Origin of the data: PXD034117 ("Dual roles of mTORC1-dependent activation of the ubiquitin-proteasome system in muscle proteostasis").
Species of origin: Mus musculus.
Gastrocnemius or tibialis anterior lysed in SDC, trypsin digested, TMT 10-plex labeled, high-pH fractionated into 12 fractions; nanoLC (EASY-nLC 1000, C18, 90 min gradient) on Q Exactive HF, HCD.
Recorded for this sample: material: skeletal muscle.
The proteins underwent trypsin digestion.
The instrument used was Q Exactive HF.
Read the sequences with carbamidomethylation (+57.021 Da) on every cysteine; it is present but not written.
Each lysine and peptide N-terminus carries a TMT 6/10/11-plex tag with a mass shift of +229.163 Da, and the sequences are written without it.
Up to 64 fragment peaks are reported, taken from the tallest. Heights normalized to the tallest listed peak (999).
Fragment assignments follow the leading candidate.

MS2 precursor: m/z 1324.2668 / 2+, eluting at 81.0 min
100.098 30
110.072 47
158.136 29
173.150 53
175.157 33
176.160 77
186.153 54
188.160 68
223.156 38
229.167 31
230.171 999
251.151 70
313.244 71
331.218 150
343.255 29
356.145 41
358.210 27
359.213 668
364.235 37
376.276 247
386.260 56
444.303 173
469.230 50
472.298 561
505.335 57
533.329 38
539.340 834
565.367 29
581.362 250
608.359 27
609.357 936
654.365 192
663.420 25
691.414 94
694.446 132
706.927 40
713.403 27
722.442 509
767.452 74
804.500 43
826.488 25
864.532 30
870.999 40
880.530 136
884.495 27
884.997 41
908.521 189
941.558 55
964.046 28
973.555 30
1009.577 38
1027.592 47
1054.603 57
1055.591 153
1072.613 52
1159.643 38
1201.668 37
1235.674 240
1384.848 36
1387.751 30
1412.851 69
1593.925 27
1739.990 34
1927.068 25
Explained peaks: y1 376.276, y2 539.340, y3 654.365, y4 767.452, y5 880.530, y6 1009.577, y8 1235.674, y10 1739.990, b1 359.213, b2 472.298, b3 609.357, b4 722.442, b5 908.521, b6 1055.591, b7 1412.851, b7 2+ 706.927, b10 2+ 884.495, a1 331.218, a2 444.303, a3 581.362, a4 694.446, a6 1027.592, a7 1384.848, IH-CO internal 223.156, IH internal 251.151, PEE internal 356.145, IHL internal 364.235, PEEL internal 469.230, FK internal 505.335, WFK internal 691.414, KPEE internal 713.403, LWFK internal 804.500, Imm-H 110.072, cleaved tag 230.171, b10 2+ iso1 884.997
Match: EIHLWFKPEELIDYK
Probability correct: 0.99
Mods: only the fixed ones
Molecular formula: C119[13C]12H198N23[15N]3O31
Theoretical neutral mass: 2646.5030 Da
Matched intensity: 86%
Bond coverage: 13 of 14
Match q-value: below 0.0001
Measured neutral mass: 2646.519 Da